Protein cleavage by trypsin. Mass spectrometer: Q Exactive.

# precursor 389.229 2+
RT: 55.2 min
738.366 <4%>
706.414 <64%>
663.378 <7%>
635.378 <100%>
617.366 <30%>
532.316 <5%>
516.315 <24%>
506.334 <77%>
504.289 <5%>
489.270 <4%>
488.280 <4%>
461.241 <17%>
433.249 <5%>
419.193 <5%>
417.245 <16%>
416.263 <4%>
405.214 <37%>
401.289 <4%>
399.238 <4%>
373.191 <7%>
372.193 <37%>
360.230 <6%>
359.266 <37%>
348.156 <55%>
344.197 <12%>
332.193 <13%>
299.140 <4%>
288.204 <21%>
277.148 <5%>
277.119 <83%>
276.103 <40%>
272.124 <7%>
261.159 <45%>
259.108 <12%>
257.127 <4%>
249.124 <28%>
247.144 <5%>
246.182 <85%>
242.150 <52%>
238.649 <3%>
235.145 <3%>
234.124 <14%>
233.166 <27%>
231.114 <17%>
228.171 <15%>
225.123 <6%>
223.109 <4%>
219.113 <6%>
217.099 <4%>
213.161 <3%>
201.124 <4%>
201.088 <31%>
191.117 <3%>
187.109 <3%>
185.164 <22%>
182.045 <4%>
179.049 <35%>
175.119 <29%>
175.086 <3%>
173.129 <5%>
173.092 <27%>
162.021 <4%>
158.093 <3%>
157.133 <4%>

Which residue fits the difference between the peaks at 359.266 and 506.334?
It works out to 147.068, which fits phenylalanine (F) (residue mass 147.068).

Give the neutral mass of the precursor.
M = (m/z − 1.00728) × 2 = 776.443 Da.

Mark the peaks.
y2 = 246.182, y3 = 359.266, y4 = 506.334, y5 = 635.378, y6 = 706.414, b3 = 272.124, b4 = 419.193, y2-18 = 228.171, y5-18 = 617.366, int AEF = 348.156, int FLV = 360.230, int AEFL = 461.241, int EFLV = 489.270

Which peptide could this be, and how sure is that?
1) AAEFLVK	probable

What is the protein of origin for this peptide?
Thiazole synthase (thiG, A0T103, Thalassiosira pseudonana), residues 129 to 135 (other genes whose proteins hold it: 1).

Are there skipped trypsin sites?
None present.

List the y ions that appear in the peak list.
y2, y3, y4, y5 and y6.

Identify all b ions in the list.
b3 and b4.